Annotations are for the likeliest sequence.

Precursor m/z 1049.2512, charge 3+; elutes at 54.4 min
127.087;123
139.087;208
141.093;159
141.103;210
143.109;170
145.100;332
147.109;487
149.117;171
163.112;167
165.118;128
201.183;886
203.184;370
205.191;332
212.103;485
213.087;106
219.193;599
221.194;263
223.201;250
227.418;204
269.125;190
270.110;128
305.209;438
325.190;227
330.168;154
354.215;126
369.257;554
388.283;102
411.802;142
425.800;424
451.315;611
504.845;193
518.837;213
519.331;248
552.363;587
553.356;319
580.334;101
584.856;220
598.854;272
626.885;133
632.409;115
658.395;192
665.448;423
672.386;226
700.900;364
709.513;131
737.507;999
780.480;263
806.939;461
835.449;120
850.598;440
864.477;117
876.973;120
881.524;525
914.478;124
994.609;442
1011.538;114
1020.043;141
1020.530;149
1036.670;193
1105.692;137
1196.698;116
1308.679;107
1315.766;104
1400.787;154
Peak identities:
ion	m/z
b1	737.507
y1	451.315
y2	552.363
b1(2+)	369.257
y5	881.524
PN internal	212.103
b8(2+)	806.939
y6	994.609
b2	850.598
tag ion	305.209
b2(2+)	425.800
y3	665.448
b6(2+)	700.900
b4(2+)	598.854
y4	780.480
b5(2+)	672.386
b3(2+)	518.837
b3	1036.670
GPN internal	269.125
b6	1400.787
b13(2+)	1020.043
a1	709.513
b11(2+)	914.478
b10-H2O(2+)	876.973
b9(2+)	835.449
y14-H2O(2+)	864.477
b4	1196.698
PD internal	213.087
Best match: [+304.2054]-K[+304.2054]IWC[+57.0215]FGPDGTGPNILTDITK[+304.2054]
Reliability: 99%
Elemental formula: C122[13C]21H229N34[15N]3O39S | Mass error: -2.9 ppm | Intensity explained: 53% | Species: Capra hircus | Precursor neutral mass: 3144.732 Da

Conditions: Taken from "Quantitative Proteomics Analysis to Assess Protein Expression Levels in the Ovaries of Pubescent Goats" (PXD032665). Sample: Capra hircus. Experimental condition: strain: Anhui white goat; material: ovary; itraq mix: prepubertal and pubertal ovaries. Enzyme used for proteolysis: trypsin. The instrument in this experiment was Q Exactive HF.